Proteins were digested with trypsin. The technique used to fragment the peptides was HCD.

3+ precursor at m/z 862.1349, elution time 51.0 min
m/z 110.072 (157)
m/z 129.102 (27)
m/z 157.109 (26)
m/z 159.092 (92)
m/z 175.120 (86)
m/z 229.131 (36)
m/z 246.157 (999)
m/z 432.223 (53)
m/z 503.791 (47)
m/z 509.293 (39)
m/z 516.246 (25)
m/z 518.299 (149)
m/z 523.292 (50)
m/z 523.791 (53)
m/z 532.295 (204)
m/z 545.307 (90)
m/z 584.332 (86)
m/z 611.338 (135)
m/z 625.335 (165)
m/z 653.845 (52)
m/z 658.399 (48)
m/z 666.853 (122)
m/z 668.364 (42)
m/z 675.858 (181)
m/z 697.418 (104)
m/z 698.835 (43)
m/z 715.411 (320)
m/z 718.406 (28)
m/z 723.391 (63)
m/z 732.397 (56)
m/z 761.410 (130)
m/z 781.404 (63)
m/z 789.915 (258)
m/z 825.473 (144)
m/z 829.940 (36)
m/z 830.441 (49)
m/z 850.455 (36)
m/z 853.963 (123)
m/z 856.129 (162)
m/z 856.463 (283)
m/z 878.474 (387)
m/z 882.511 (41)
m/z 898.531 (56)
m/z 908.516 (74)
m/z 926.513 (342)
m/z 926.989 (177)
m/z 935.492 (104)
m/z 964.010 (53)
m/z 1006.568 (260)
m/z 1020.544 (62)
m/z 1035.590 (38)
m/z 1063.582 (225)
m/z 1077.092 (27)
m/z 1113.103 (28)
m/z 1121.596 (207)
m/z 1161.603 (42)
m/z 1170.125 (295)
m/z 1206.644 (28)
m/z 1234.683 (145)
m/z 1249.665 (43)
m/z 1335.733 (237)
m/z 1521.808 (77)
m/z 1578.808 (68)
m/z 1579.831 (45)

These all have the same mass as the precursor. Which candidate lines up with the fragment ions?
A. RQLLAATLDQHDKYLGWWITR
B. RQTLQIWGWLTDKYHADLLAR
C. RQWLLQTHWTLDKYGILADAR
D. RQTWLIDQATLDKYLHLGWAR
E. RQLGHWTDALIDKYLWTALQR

It's C: RQWLLQTHWTLDKYGILADAR. Tally of matched b and y ions: 2 for A, 7 for B, 34 for C, 4 for D and 1 for E.

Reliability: almost certain, 99%
Assignments:
m/z 175.120: y1
m/z 246.157: y2
m/z 432.223: y4
m/z 545.307: y5
m/z 658.399: y6
m/z 715.411: y7
m/z 878.474: y8
m/z 1006.568: y9
m/z 503.791: y9²⁺
m/z 1121.596: y10
m/z 1234.683: y11
m/z 1335.733: y12
m/z 668.364: y12²⁺
m/z 1521.808: y13
m/z 761.410: y13²⁺
m/z 829.940: y14²⁺
m/z 584.332: b4
m/z 697.418: b5
m/z 825.473: b6
m/z 926.513: b7
m/z 1063.582: b8
m/z 532.295: b8²⁺
m/z 1249.665: b9
m/z 625.335: b9²⁺
m/z 675.858: b10²⁺
m/z 732.397: b11²⁺
m/z 1578.808: b12
m/z 789.915: b12²⁺
m/z 853.963: b13²⁺
m/z 935.492: b14²⁺
m/z 964.010: b15²⁺
m/z 1020.544: b16²⁺
m/z 1077.092: b17²⁺
m/z 1170.125: b19²⁺
m/z 157.109: y1-H2O
m/z 229.131: y2-NH3
m/z 908.516: b7-H2O
m/z 523.292: b8-H2O²⁺
m/z 666.853: b10-H2O²⁺
m/z 723.391: b11-H2O²⁺
m/z 781.404: b12-NH3²⁺
m/z 926.989: b14-NH3²⁺
m/z 1161.603: b19-NH3²⁺
m/z 898.531: a7
m/z 1035.590: a8
m/z 856.129: precursor-H2O³⁺
m/z 856.463: precursor-NH3³⁺
m/z 516.246: int. WTLD
m/z 110.072: imm(H)
m/z 159.092: imm(W)
m/z 523.791: b8-H2O²⁺ 13C
m/z 830.441: y14²⁺ 13C